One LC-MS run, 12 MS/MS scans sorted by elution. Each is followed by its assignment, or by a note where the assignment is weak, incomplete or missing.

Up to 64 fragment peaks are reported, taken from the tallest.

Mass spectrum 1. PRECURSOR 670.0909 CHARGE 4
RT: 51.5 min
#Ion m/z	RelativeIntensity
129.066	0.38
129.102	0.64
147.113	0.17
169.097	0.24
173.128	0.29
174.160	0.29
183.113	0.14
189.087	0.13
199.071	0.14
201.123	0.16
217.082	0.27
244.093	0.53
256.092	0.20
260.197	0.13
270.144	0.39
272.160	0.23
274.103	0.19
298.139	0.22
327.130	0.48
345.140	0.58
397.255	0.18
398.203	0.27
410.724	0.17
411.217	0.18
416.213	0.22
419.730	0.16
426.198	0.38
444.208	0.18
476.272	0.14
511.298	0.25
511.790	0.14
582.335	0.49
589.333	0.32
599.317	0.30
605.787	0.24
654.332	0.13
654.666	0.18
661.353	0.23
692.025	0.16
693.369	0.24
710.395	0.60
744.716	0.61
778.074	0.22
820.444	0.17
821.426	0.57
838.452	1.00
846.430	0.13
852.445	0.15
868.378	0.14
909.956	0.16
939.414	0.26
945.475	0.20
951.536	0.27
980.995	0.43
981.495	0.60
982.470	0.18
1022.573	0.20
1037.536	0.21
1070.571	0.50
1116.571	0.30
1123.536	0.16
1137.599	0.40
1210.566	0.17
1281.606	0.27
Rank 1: AGDTVSAIAADHNTTIDAIQQANHLK isolated at M+2
P(correct): 0.99
Other contenders: none
Theoretical neutral mass: 2674.3311 Da | Matched intensity: 73% | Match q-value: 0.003
Identified fragments: 129.066 -> b_2; 129.102 -> y_1-H2O; 147.113 -> y_1; 173.128 -> internal TV-CO; 183.113 -> internal TV-H2O; 189.087 -> internal DT-CO; 199.071 -> internal DT-H2O; 201.123 -> internal TV; 217.082 -> internal DT; 244.093 -> b_3; 256.092 -> internal GDT-H2O; 260.197 -> y_2; 272.160 -> internal SAI; 274.103 -> internal GDT; 327.130 -> b_4-H2O; 345.140 -> b_4; 397.255 -> y_3; 411.217 -> y_7-NH3++; 416.213 -> a_5; 419.730 -> y_7++; 426.198 -> b_5-H2O; 444.208 -> b_5; 476.272 -> y_8++; 511.298 -> y_4; 511.790 -> y_9++; 582.335 -> y_5; 654.332 -> y_18+++; 654.666 -> y_18+++ 13C; 692.025 -> y_19+++; 693.369 -> y_6-NH3; 710.395 -> y_6; 744.716 -> y_21+++; 821.426 -> y_7-NH3; 838.452 -> y_7; 852.445 -> y_15++; 909.956 -> y_16++; 945.475 -> y_17++; 951.536 -> y_8; 980.995 -> y_18++; 981.495 -> y_18++ 13C; 1022.573 -> y_9; 1037.536 -> y_19++; 1116.571 -> y_21++; 1137.599 -> y_10

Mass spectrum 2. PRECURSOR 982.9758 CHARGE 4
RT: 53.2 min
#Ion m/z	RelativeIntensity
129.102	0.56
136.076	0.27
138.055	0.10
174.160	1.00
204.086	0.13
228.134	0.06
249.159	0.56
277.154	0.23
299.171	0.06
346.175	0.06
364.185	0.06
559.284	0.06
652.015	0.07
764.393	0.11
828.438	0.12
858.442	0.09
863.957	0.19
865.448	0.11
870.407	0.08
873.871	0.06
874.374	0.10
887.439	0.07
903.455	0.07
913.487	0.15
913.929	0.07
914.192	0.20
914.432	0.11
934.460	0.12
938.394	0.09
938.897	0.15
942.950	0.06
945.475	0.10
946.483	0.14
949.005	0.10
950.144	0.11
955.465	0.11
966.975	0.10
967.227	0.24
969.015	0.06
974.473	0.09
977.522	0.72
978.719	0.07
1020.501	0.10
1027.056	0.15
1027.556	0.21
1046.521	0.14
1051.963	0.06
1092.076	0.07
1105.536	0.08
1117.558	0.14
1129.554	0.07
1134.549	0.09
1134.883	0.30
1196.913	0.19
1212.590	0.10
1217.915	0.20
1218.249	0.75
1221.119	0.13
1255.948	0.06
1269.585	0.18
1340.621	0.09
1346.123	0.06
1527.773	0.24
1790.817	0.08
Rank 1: YLSYSGAQHYVAM(ox)SGDEVGAVAKPDVVATSGSYRFTK isolated at M+1
P(correct): 0.99
Other contenders: none
Theoretical neutral mass: 3926.8785 Da | Matched intensity: 68% | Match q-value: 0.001
Identified fragments: 129.102 -> y_1-H2O; 136.076 -> Imm-Y; 228.134 -> internal VGA; 249.159 -> a_2; 277.154 -> b_2; 299.171 -> internal GAVA; 346.175 -> b_3-H2O; 364.185 -> b_3; 559.284 -> y_10++; 652.015 -> y_19+++; 764.393 -> y_14++; 828.438 -> y_15++; 858.442 -> y_7; 863.957 -> y_16++; 873.871 -> b_16++; 874.374 -> b_16++ 13C; 913.487 -> y_17++; 938.394 -> b_17++; 938.897 -> b_17++ 13C; 945.475 -> y_8; 946.483 -> y_8 13C; 949.005 -> y_18++; 969.015 -> y_19-NH3++; 974.473 -> y_28+++; 977.522 -> y_19++; 1027.056 -> y_20++; 1027.556 -> y_20++ 13C; 1046.521 -> y_9; 1051.963 -> b_20++; 1105.536 -> y_32+++; 1117.558 -> y_10; 1134.549 -> y_33+++; 1134.883 -> y_33+++ 13C; 1212.590 -> y_24-NH3++; 1217.915 -> y_35+++; 1218.249 -> y_35+++ 13C; 1221.119 -> y_24++; 1269.585 -> b_11; 1340.621 -> b_12; 1527.773 -> y_14

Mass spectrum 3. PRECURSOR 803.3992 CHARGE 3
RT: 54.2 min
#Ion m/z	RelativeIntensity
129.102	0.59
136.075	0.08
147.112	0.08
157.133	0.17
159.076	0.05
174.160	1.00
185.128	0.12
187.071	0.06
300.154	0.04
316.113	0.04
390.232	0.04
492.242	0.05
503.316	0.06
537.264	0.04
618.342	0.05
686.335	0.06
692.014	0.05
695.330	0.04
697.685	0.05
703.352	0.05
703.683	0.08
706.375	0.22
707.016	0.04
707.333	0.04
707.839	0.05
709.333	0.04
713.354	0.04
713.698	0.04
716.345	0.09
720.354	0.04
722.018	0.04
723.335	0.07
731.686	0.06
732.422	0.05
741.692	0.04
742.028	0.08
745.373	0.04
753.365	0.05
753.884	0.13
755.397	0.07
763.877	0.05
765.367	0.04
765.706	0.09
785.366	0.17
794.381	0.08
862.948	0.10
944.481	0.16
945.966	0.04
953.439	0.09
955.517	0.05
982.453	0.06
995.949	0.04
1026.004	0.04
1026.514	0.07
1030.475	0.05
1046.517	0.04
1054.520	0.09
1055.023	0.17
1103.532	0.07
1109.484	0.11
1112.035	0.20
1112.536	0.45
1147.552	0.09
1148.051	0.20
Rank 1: LAN(deam)GYYNAARDELSIHDLATAK isolated at M+1
P(correct): 0.90
Other contenders: none
Theoretical neutral mass: 2406.1816 Da | Matched intensity: 51%
Identified fragments: 129.102 -> y_1-H2O; 136.075 -> Imm-Y; 147.112 -> y_1; 157.133 -> a_2; 185.128 -> b_2; 300.154 -> b_3; 390.232 -> y_4; 503.316 -> y_5; 618.342 -> y_6; 703.352 -> y_19+++; 703.683 -> y_19+++ 13C; 741.692 -> y_20+++; 742.028 -> y_20+++ 13C; 755.397 -> y_7; 765.367 -> y_21+++; 765.706 -> y_21+++ 13C; 862.948 -> y_16++; 944.481 -> y_17++; 955.517 -> y_9; 1026.004 -> y_18++; 1026.514 -> y_18++ 13C; 1054.520 -> y_19++; 1055.023 -> y_19++ 13C; 1103.532 -> y_20-NH3++; 1112.035 -> y_20++; 1112.536 -> y_20++ 13C; 1147.552 -> y_21++; 1148.051 -> y_21++ 13C

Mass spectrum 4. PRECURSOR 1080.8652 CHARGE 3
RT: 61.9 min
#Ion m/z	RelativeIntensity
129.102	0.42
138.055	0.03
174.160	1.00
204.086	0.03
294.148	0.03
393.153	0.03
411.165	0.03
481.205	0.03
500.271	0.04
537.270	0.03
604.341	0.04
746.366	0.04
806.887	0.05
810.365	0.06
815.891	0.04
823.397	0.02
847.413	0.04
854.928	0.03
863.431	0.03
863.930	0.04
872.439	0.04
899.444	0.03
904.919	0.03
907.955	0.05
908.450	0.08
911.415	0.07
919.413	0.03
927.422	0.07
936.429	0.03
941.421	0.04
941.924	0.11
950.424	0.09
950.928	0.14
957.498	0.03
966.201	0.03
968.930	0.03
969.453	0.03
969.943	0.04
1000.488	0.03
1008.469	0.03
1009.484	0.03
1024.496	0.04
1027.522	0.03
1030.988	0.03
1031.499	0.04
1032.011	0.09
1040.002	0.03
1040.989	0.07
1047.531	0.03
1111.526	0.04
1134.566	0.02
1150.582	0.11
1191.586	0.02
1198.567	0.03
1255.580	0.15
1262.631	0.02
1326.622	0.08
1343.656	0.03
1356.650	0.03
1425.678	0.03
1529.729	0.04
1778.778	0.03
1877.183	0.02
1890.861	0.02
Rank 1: AVTEVSDVRGSNAGWTLAVAGSSLTGTDGSVM(ox)K isolated at M+1
P(correct): 0.99
Other contenders: none
Theoretical neutral mass: 3238.5776 Da | Matched intensity: 39% | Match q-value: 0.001
Identified fragments: 129.102 -> y_1-H2O; 294.148 -> y_2; 500.271 -> b_5; 537.270 -> y_5; 746.366 -> y_8-CH4SO; 806.887 -> b_16-H2O++; 810.365 -> y_8; 815.891 -> b_16++; 847.413 -> y_18-NH3++; 863.431 -> b_17-H2O++; 863.930 -> b_17-NH3++; 872.439 -> b_17++; 899.444 -> b_18-NH3++; 907.955 -> b_18++; 908.450 -> b_18++ 13C; 911.415 -> y_9; 957.498 -> b_9; 1024.496 -> y_10; 1047.531 -> y_11-CH4SO; 1111.526 -> y_11; 1134.566 -> y_12-CH4SO; 1191.586 -> y_13-CH4SO; 1198.567 -> y_12; 1255.580 -> y_13; 1326.622 -> y_14; 1343.656 -> b_14; 1425.678 -> y_15; 1529.729 -> b_15

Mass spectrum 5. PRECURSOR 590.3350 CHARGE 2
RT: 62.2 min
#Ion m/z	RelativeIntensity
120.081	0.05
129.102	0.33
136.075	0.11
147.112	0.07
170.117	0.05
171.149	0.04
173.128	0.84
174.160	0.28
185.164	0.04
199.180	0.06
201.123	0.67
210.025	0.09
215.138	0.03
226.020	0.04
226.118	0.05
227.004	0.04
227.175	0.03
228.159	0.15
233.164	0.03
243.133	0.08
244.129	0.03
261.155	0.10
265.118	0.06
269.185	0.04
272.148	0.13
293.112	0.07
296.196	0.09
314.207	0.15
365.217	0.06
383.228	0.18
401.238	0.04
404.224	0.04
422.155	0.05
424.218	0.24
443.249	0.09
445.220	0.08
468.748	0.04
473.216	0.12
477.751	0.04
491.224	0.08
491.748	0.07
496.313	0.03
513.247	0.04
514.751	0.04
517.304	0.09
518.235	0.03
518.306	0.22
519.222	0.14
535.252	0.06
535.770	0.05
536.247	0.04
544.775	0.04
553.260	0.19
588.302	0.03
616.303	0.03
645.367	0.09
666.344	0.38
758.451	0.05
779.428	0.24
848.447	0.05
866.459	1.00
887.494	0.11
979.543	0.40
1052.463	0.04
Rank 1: SLISIIEYNK
P(correct): 0.99
Other contenders: none
Theoretical neutral mass: 1178.6547 Da | Error: +0.6 ppm | Matched intensity: 68% | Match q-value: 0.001
Identified fragments: 129.102 -> y_1-H2O; 136.075 -> Imm-Y; 147.112 -> y_1; 173.128 -> a_2; 199.180 -> internal LI-CO; 201.123 -> b_2; 215.138 -> internal IE-CO; 227.175 -> internal LI; 243.133 -> internal IE; 244.129 -> y_2-NH3; 261.155 -> y_2; 265.118 -> internal EY-CO; 293.112 -> internal EY; 296.196 -> b_3-H2O; 314.207 -> b_3; 383.228 -> b_4-H2O; 401.238 -> b_4; 424.218 -> y_3; 443.249 -> internal SIIE; 496.313 -> b_5-H2O; 535.252 -> y_4-H2O; 553.260 -> y_4; 666.344 -> y_5; 779.428 -> y_6; 848.447 -> y_7-H2O; 866.459 -> y_7; 979.543 -> y_8

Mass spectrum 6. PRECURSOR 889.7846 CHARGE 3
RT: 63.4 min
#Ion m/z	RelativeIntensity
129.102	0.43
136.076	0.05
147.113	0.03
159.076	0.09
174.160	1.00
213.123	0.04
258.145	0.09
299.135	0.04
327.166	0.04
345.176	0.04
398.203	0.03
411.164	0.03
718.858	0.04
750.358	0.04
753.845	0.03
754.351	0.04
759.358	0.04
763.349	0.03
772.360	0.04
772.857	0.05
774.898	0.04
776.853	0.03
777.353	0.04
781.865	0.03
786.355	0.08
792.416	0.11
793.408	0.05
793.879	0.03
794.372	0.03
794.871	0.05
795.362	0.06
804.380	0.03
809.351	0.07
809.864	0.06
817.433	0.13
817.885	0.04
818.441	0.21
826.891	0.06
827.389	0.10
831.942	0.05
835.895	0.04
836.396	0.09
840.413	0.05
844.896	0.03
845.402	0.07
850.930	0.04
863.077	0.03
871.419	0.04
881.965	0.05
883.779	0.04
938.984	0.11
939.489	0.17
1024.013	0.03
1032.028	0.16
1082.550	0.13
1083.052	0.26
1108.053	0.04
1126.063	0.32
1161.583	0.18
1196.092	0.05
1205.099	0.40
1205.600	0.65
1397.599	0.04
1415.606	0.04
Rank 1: TGVSASTWNTIITRESNWQPYVR isolated at M+1
P(correct): 0.90
Other contenders: none
Theoretical neutral mass: 2665.3249 Da | Matched intensity: 45% | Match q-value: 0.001
Identified fragments: 136.076 -> Imm-Y; 159.076 -> b_2; 258.145 -> b_3; 327.166 -> b_4-H2O; 345.176 -> b_4; 398.203 -> b_5-H2O; 772.360 -> b_8-H2O; 774.898 -> y_12++; 881.965 -> y_14++; 883.779 -> precursor-NH3+++; 938.984 -> y_15++; 939.489 -> y_15++ 13C; 1032.028 -> y_16++; 1082.550 -> y_17++; 1083.052 -> y_17++ 13C; 1126.063 -> y_18++; 1161.583 -> y_19++; 1196.092 -> y_20-H2O++; 1205.099 -> y_20++; 1205.600 -> y_20++ 13C

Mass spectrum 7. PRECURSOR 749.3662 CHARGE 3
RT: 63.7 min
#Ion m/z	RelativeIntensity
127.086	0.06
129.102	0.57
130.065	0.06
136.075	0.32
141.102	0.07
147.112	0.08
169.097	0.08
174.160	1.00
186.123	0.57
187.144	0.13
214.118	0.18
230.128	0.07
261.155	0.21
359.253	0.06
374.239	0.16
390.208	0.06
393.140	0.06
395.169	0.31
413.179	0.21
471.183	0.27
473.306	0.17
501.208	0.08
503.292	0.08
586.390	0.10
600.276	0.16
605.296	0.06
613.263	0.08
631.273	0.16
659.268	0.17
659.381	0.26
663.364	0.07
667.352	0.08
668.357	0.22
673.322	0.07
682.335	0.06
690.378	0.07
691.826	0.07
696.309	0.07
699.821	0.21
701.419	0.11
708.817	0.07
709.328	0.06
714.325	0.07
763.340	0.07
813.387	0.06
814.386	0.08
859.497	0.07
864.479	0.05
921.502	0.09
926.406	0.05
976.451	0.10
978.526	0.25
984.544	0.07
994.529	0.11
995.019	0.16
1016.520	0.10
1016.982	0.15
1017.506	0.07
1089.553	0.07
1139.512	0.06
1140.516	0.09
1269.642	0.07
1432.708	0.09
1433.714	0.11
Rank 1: NVDFTHVYYQGGYDIVINK isolated at M+1
P(correct): 0.80
Other contenders: NVDFTHVYYQ(deam)GGYDIVINK, 0.10
The 1 Da shift has two readings: isotope or deamidation.
Identified fragments under the best match: 129.102 -> y_1-H2O; 136.075 -> Imm-Y; 147.112 -> y_1; 186.123 -> a_2; 214.118 -> b_2; 261.155 -> y_2; 374.239 -> y_3; 393.140 -> internal GGYD; 473.306 -> y_4; 501.208 -> internal DFTH; 586.390 -> y_5; 696.309 -> b_6-H2O; 701.419 -> y_6; 714.325 -> b_6; 813.387 -> b_7; 814.386 -> b_7 13C; 864.479 -> y_7; 921.502 -> y_8; 976.451 -> b_8; 978.526 -> y_9; 1089.553 -> y_10-NH3; 1139.512 -> b_9; 1140.516 -> b_9 13C; 1269.642 -> y_11; 1432.708 -> y_12; 1433.714 -> y_12 13C

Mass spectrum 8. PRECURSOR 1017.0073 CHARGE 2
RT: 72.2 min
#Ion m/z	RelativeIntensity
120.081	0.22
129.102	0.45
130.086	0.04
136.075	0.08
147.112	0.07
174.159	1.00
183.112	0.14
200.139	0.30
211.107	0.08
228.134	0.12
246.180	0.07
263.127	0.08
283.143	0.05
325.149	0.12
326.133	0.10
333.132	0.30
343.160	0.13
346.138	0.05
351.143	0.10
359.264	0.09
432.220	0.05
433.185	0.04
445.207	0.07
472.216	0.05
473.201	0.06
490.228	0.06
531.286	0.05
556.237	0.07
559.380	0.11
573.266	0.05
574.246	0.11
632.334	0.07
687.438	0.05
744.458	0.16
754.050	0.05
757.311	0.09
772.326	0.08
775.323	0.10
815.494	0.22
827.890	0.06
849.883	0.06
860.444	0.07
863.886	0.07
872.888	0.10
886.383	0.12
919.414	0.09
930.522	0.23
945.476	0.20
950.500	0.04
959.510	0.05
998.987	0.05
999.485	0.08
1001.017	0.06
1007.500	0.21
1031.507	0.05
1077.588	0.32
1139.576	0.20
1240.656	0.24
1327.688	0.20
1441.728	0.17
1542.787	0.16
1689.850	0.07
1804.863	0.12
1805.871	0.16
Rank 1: QVDFTNSYFDAGQSLLVK isolated at M+1
P(correct): 0.99
Other contenders: none
Theoretical neutral mass: 2030.9949 Da | Matched intensity: 57% | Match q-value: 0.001
Identified fragments: 120.081 -> Imm-F; 129.102 -> y_1-H2O; 130.086 -> y_1-NH3; 136.075 -> Imm-Y; 147.112 -> y_1; 200.139 -> a_2; 211.107 -> b_2-NH3; 228.134 -> b_2; 246.180 -> y_2; 325.149 -> b_3-H2O; 326.133 -> b_3-NH3; 343.160 -> b_3; 359.264 -> y_3; 472.216 -> b_4-H2O; 473.201 -> b_4-NH3; 490.228 -> b_4; 559.380 -> y_5; 573.266 -> b_5-H2O; 574.246 -> b_5-NH3; 687.438 -> y_6; 744.458 -> y_7; 775.323 -> b_7-NH3; 815.494 -> y_8; 930.522 -> y_9; 1007.500 -> precursor-H2O++; 1077.588 -> y_10; 1240.656 -> y_11; 1327.688 -> y_12; 1441.728 -> y_13; 1542.787 -> y_14; 1689.850 -> y_15; 1804.863 -> y_16; 1805.871 -> y_16 13C

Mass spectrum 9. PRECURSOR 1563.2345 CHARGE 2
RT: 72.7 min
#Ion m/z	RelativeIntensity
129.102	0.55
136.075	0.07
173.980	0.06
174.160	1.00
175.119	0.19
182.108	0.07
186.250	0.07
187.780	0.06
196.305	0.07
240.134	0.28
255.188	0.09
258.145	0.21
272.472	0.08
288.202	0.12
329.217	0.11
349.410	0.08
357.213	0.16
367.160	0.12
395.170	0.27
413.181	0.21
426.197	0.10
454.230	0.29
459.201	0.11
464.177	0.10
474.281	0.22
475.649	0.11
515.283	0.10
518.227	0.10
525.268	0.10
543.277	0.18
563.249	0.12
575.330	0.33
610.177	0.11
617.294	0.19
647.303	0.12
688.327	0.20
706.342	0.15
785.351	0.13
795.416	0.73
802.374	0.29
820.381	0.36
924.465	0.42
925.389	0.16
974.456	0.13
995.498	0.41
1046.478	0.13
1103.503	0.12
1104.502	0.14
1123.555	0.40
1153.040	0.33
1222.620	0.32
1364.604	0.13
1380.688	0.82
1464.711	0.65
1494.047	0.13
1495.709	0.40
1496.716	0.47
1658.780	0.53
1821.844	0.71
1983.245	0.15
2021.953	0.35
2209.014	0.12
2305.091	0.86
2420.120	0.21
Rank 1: ASVVGEYNPGETVYYN(deam)GTVQAEGYTWLR isolated at M+1
P(correct): 0.90
Other contenders: none
Theoretical neutral mass: 3123.4462 Da | Matched intensity: 65%
Identified fragments: 136.075 -> Imm-Y; 175.119 -> y_1; 240.134 -> b_3-H2O; 258.145 -> b_3; 288.202 -> y_2; 329.217 -> a_4; 357.213 -> b_4; 464.177 -> internal GEYN; 474.281 -> y_3; 515.283 -> a_6; 525.268 -> b_6-H2O; 543.277 -> b_6; 575.330 -> y_4; 647.303 -> internal PGETVY; 688.327 -> b_7-H2O; 706.342 -> b_7; 795.416 -> y_6; 802.374 -> b_8-H2O; 820.381 -> b_8; 924.465 -> y_7; 974.456 -> b_10; 995.498 -> y_8; 1103.503 -> b_11; 1104.502 -> y_19++; 1123.555 -> y_9; 1153.040 -> y_20++; 1222.620 -> y_10; 1380.688 -> y_12; 1495.709 -> y_13; 1496.716 -> y_13 13C; 1658.780 -> y_14; 1821.844 -> y_15; 2021.953 -> y_17; 2305.091 -> y_20

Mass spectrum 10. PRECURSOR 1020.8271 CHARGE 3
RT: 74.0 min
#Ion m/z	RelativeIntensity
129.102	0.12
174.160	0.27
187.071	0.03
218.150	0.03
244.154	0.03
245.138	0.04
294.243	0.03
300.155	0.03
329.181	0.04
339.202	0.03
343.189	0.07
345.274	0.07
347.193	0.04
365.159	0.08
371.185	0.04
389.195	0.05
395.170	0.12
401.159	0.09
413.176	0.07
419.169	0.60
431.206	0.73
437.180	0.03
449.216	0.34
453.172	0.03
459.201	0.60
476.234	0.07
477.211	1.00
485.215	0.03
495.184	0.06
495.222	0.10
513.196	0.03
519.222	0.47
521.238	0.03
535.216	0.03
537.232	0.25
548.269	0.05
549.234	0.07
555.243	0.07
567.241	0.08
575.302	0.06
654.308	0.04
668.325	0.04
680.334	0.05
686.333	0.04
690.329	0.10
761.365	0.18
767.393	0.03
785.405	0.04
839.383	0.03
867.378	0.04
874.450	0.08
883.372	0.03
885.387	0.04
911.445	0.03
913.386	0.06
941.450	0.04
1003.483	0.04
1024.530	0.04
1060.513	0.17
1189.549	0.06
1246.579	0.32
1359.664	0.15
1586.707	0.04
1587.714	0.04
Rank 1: GISVEAEVGSIGGEEDGIIGEGELADVEEAK isolated at M+2
P(correct): 0.99
Other contenders: none
Theoretical neutral mass: 3057.4514 Da | Matched intensity: 24% | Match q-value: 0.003
Identified fragments: 129.102 -> y_1-H2O; 218.150 -> y_2; 300.155 -> internal VEA; 329.181 -> y_3-H2O; 339.202 -> b_4-H2O; 347.193 -> y_3; 476.234 -> y_4; 575.302 -> y_5; 668.325 -> b_7-H2O; 680.334 -> y_13++; 686.333 -> b_7; 690.329 -> y_6; 761.365 -> y_7; 767.393 -> b_8-H2O; 785.405 -> b_8; 874.450 -> y_8; 911.445 -> b_10-H2O; 1003.483 -> y_9; 1024.530 -> b_11-H2O; 1060.513 -> y_10; 1189.549 -> y_11; 1246.579 -> y_12; 1359.664 -> y_13; 1586.707 -> b_17; 1587.714 -> b_17 13C

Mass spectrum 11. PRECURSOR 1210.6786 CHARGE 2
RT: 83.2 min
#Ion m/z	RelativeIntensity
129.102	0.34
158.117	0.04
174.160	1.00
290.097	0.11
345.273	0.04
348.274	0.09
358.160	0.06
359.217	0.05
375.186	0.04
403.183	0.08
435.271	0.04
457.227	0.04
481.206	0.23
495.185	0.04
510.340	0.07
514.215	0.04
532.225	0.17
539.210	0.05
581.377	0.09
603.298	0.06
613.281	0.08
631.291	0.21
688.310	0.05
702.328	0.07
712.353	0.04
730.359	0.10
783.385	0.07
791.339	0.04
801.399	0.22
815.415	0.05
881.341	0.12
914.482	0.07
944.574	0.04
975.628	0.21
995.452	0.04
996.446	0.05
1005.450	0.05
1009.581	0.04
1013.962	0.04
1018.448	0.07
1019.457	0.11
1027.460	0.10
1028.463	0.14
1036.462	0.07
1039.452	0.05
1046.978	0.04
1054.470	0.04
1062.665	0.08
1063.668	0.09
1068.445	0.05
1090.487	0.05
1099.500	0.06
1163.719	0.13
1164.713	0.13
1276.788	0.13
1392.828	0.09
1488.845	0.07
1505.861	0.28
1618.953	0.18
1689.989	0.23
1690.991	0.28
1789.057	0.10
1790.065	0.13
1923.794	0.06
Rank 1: SSDIEVVAINDLTSPALLAHLLK isolated at M+1
P(correct): 0.99
Other contenders: none
Theoretical neutral mass: 2418.3370 Da | Matched intensity: 57% | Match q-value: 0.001
Identified fragments: 129.102 -> y_1-H2O; 290.097 -> b_3; 358.160 -> internal DIE; 375.186 -> a_4; 403.183 -> b_4; 435.271 -> internal LLAH; 457.227 -> internal DIEV; 510.340 -> y_4; 514.215 -> b_5-H2O; 532.225 -> b_5; 581.377 -> y_5; 603.298 -> a_6; 613.281 -> b_6-H2O; 631.291 -> b_6; 712.353 -> b_7-H2O; 730.359 -> b_7; 783.385 -> b_8-H2O; 801.399 -> b_8; 914.482 -> b_9; 944.574 -> y_18++; 975.628 -> y_9; 1062.665 -> y_10; 1063.668 -> y_10 13C; 1163.719 -> y_11; 1164.713 -> y_11 13C; 1276.788 -> y_12; 1488.845 -> y_14-NH3; 1505.861 -> y_14; 1618.953 -> y_15; 1689.989 -> y_16; 1690.991 -> y_16 13C; 1789.057 -> y_17; 1790.065 -> y_17 13C

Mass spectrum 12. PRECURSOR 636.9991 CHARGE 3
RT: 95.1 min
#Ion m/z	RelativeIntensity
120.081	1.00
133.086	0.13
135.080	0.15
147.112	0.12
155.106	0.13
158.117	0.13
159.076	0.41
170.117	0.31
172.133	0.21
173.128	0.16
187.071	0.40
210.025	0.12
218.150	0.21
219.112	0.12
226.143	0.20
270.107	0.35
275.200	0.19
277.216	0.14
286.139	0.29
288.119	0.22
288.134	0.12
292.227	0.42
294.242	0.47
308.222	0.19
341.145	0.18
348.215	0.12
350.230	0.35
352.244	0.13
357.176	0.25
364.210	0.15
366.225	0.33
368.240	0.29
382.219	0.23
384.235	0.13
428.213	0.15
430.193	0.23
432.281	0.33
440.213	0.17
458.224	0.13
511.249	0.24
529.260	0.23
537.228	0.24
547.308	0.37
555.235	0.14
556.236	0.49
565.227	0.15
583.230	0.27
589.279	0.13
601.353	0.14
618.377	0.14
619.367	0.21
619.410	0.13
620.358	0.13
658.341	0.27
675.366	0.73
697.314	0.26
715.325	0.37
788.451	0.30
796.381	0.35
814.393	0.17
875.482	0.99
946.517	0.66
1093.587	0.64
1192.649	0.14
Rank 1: DATAAVDAVFASIQDTLAK isolated at M+2
P(correct): 0.99
Other contenders: none
Theoretical neutral mass: 1905.9684 Da | Matched intensity: 58% | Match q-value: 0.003
Identified fragments: 120.081 -> Imm-F; 147.112 -> y_1; 159.076 -> a_2; 187.071 -> b_2; 218.150 -> y_2; 219.112 -> internal FA; 270.107 -> b_3-H2O; 286.139 -> internal AVD; 288.119 -> b_3; 341.145 -> b_4-H2O; 357.176 -> internal IQD; 430.193 -> b_5; 432.281 -> y_4; 458.224 -> internal IQDT; 511.249 -> b_6-H2O; 529.260 -> b_6; 547.308 -> y_5; 658.341 -> y_6-NH3; 675.366 -> y_6; 697.314 -> b_8-H2O; 715.325 -> b_8; 788.451 -> y_7; 796.381 -> b_9-H2O; 814.393 -> b_9; 875.482 -> y_8; 946.517 -> y_9; 1093.587 -> y_10; 1192.649 -> y_11

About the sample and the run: Proteins carried in extracellular vesicles of the probiotic Lactiplantibacillus plantarum PCM 2675 were identified by shotgun proteomics. Vesicles were isolated from cells grown on MRS agar, and two biological replicates were analysed; there is no comparison group in this dataset. Sample details: organism: Lactiplantibacillus plantarum; strain: PCM 2675; material: extracellular vesicles; medium: MRS agar. Digest: trypsin. MS/MS acquired on Q Exactive HF.